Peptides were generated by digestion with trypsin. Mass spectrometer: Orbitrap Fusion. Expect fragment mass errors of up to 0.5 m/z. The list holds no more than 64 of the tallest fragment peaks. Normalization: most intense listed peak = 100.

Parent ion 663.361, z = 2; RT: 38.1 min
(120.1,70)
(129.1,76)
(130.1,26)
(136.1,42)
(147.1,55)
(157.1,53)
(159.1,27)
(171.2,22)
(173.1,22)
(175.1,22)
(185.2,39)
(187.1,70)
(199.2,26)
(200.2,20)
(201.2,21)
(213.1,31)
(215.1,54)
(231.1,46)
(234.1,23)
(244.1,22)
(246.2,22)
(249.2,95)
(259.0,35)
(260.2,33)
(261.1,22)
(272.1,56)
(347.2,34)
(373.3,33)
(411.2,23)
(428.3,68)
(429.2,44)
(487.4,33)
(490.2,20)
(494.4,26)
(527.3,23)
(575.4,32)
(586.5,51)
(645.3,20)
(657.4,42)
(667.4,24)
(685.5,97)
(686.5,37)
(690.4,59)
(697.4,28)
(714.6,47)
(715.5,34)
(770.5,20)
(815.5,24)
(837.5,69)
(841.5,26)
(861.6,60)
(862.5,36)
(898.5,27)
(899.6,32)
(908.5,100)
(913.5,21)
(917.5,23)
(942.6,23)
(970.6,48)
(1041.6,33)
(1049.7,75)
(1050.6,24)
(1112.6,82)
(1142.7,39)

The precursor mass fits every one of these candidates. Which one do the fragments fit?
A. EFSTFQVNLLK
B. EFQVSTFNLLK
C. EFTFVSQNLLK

Answer A: EFSTFQVNLLK. Matching the b and y ions to the spectrum gives 8 for A, 5 for B and 5 for C.

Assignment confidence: 99%
Peaks accounted for: 147.1 y1 | 373.3 y3 | 487.4 y4 | 586.5 y5 | 714.6 y6 | 861.6 y7 | 1049.7 y9 | 697.4 y6-NH3 | 249.2 a2 | 120.1 Imm-F | 862.5 y7 isotope | 1050.6 y9 isotope